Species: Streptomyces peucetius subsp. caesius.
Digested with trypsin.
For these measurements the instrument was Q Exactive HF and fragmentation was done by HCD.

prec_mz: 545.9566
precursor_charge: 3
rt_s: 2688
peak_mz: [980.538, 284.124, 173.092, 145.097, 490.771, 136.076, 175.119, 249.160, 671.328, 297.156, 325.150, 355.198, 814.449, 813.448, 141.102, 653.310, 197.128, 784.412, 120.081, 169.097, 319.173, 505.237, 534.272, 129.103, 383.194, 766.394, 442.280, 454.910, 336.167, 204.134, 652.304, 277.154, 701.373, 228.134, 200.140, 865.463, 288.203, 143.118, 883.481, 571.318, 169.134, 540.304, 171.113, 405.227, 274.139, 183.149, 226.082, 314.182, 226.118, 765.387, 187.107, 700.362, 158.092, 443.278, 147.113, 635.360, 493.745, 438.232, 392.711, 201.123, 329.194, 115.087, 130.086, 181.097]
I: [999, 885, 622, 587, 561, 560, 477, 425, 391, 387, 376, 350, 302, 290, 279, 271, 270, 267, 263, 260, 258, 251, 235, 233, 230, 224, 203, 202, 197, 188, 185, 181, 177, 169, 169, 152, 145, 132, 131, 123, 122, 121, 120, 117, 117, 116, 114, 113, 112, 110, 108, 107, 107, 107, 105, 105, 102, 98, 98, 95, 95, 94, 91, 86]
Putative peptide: TATPADVPVIHEMVR
Posterior probability: 99%
PTMs: none; Formula: C71H118N20O22S; Calculated mass: 1634.8450 Da; Mass error: +1.8 ppm; Matched intensity: 46%; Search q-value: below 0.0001; Neutral mass: 1634.848 Da
Peaks accounted for:
145.10	a2
158.09	y1-NH3
173.09	b2
175.12	y1
274.14	b3
284.12	int(PAD)
336.17	y5++
383.19	int(PADV)
392.71	y6++
405.23	y3
454.91	y12+++
490.77	y8++
534.27	y4
540.30	y9++
653.31	y5-H2O
671.33	y5
766.39	y6-H2O
784.41	y6
865.46	y7-H2O
883.48	y7
980.54	y8